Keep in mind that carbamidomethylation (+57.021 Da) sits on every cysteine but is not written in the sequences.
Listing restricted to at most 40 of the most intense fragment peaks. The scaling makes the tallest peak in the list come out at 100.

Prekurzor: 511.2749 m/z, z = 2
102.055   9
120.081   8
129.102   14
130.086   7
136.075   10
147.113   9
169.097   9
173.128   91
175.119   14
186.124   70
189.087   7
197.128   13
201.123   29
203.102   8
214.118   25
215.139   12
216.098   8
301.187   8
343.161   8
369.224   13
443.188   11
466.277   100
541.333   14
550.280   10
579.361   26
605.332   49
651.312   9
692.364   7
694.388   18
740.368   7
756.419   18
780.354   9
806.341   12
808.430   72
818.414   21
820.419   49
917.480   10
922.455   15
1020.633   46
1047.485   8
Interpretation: NVNDLPPPR
Posterior probability: 0.99
Mods: none | Molecular formula: C44H72N14O14 | Monoisotopic mass: 1020.5352 Da | Precursor error: +0.0 ppm | Matched intensity: 40% | Bonds covered: 6 of 8 | Observed mass: 1020.535 Da | Order not shown by the fragments: N1-V2
Explained peaks:
102.055   9 = n/a
120.081   8 = n/a
129.102   14 = n/a
130.086   7 = n/a
136.075   10 = n/a
147.113   9 = n/a
169.097   9 = n/a
173.128   91 = n/a
175.119   14 = y1+
186.124   70 = a2+
189.087   7 = n/a
197.128   13 = n/a
201.123   29 = n/a
203.102   8 = n/a
214.118   25 = b2+
215.139   12 = n/a
216.098   8 = n/a
301.187   8 = n/a
343.161   8 = int NDL
369.224   13 = y3+
443.188   11 = b4+
466.277   100 = y4+
541.333   14 = n/a
550.280   10 = n/a
579.361   26 = y5+
605.332   49 = n/a
651.312   9 = n/a
692.364   7 = n/a
694.388   18 = y6+
740.368   7 = n/a
756.419   18 = n/a
780.354   9 = n/a
806.341   12 = n/a
808.430   72 = y7+
818.414   21 = n/a
820.419   49 = n/a
917.480   10 = n/a
922.455   15 = n/a
1020.633   46 = n/a
1047.485   8 = n/a

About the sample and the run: The sample analysed here came from Nicotiana benthamiana. Conditions of this sample: material: leaf nuclear fractions and isolated Cajal bodies; extract: fluorescence-activated sorted nuclei and particles, crosslink reversed; method: label-free, Orbitrap Exploris 480, top20 HCD; pooled peak list. Protease for the digest: trypsin. Note that fragments of known charge are reported as if singly charged.